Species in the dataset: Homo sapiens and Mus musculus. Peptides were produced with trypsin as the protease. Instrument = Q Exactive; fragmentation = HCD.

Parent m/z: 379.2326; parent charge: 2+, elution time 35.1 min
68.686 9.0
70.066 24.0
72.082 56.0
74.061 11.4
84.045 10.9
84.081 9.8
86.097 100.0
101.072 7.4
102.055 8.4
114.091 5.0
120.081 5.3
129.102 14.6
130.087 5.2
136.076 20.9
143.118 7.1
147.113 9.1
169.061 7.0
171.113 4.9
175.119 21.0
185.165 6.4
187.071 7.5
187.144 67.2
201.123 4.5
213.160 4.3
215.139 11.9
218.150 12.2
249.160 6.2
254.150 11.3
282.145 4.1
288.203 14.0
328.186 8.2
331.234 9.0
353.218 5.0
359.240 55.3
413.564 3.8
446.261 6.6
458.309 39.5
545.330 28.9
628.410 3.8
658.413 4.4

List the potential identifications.
EGIVALR
How sure: almost certain

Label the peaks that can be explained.
immonium V = 72.082, immonium E-18 = 84.045, immonium L/I = 86.097, a_1 = 102.055, internal GI-28 = 143.118, b_2-18 = 169.061, internal GI = 171.113, y_1 = 175.119, internal IV-28 = 185.165, b_2 = 187.071, internal IV = 213.160, b_3-18 = 282.145, y_2 = 288.203, y_3 = 359.240, y_4 = 458.309, y_6 = 628.410

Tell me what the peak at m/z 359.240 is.
It is y_3 at m/z 359.240: the last 3 residues (ALR), charge 1+.

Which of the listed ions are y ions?
y1, y2, y3, y4 and y6.